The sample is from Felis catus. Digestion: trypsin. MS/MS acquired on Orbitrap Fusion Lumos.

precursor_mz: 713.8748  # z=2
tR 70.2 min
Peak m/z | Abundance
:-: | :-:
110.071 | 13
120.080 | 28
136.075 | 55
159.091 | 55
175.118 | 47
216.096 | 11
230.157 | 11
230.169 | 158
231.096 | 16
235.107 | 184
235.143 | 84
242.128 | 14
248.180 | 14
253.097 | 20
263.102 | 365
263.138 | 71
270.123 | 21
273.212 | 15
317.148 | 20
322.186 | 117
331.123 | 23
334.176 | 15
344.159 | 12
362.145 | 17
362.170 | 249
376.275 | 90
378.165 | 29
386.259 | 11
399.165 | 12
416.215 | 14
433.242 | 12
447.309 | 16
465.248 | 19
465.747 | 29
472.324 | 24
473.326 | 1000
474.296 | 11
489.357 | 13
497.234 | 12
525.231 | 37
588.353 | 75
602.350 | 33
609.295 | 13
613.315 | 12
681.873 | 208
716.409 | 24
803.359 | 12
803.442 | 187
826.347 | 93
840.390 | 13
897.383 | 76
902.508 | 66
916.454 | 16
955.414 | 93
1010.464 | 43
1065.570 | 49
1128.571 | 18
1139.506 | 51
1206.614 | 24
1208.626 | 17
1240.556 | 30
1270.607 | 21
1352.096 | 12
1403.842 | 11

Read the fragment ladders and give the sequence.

Precursor at m/z 713.8748 and 2+, hence neutral mass 1425.735 Da.

The y series goes from the C-terminus, and its starting value is water plus a proton (19.018):
y1 376.275: +357.257 = K(+229.16)
y2 473.326: +97.051 = P
y3 588.353: +115.027 = D
y4 716.409: +128.056 = Q
y5 803.442: +87.033 = S
y6 902.508: +99.066 = V
y7 1065.570: +163.062 = Y
Remaining mass between the last y ion and MH+: 361.17 = a gap, not read here

b series, reading in from the N-terminus, initial value a proton (1.007):
b2 263.102: +262.095 = possibly D + F, or M + M
b3 362.170: +99.068 = V
b4 525.231: +163.061 = Y

Sequence with mass gaps: [262.095 Da]VYVSQDPK(tmt).

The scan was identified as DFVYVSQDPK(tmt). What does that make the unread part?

262.095 = DF (calculated 262.095)
Calculated mass 1425.734 Da; observed 1425.735 Da.

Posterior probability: 99%
Ions assigned: y2 473.326, b2 263.102, b3 362.170, y5 803.442, a2 235.107, intact tag 230.169, y1 376.275, internal VY-CO 235.143, y3 588.353, internal VY 263.138, y6 902.508, Y immonium 136.075, y7 1065.570, b4 525.231, F immonium 120.080, y4 716.409, internal SQD 331.123, a3 334.176, b3-H2O 344.159, a4 497.234, internal SQ 216.096